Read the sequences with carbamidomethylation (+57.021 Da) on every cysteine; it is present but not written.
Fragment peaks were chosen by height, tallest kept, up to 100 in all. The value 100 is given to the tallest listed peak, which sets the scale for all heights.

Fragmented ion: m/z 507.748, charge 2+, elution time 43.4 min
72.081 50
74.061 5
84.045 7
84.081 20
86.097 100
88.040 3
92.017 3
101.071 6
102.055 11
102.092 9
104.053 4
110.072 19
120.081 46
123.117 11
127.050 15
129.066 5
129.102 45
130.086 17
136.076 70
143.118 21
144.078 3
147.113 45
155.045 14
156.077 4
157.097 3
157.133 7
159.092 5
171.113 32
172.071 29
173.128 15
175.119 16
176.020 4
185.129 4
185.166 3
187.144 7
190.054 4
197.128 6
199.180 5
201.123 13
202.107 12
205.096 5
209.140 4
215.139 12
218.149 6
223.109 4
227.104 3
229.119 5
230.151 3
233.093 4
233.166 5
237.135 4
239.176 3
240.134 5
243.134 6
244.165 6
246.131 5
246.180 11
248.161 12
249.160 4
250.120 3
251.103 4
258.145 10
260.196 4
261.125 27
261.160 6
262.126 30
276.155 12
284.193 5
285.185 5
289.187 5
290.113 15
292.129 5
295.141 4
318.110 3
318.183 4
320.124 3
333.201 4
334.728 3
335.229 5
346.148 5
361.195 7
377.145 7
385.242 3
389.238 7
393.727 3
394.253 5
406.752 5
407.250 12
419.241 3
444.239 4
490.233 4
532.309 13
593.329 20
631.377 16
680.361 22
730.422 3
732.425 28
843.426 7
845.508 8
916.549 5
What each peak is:
147.113: y1+ +K
276.155: y2+ +E
389.238: y3+ +L
593.329: y5+ +GF
680.361: y6+ +S
843.426: y7+ +Y
172.071: b2+ +GN
129.102: y1-H2O+
130.086: y1-NH3+
258.145: y2-H2O+
155.045: b2-NH3+
318.110: b3-NH3+
144.078: a2+
292.129: internal-SGF
318.183: internal-GFL
84.045: immonium E-H2O
84.081: immonium K-NH3
86.097: immonium L/I
102.055: immonium E
120.081: immonium F
136.076: immonium Y
Candidate: GNYSGFLEK
Confidence in the match: near certain
Formula: C46H67N11O15
Calculated monoisotopic mass: 1013.4818 Da
Matched intensity: 43%
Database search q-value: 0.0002
Protein: ABC transporter ATP-binding protein (Esi_0067_0101, D7G5T9)
Position in protein: 366-374
Organism: Ectocarpus siliculosus
Observed mass: 1013.481 Da
Residues the ladder does not order: G1-N2, G5-F6
Likely also present: VAITVTAAAAK (2+, m/z 508.31): b2+ 171.113, y2+ 218.149, y3+ 289.187, b4+ 385.242, y6+ 532.309, y7+ 631.377, y8+ 732.425, y9+ 845.508, y10+ 916.549

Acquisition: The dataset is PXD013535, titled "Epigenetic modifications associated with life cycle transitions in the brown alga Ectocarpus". Sampled organism(s): Ectocarpus siliculosus. Sample details: strain: Ec32; material: histones from isolated nuclei; extract: acid-extracted histones, SDS-PAGE gel band, protease digest. Digestion: trypsin. Fragmentation: HCD; instrument: Q Exactive HF-X.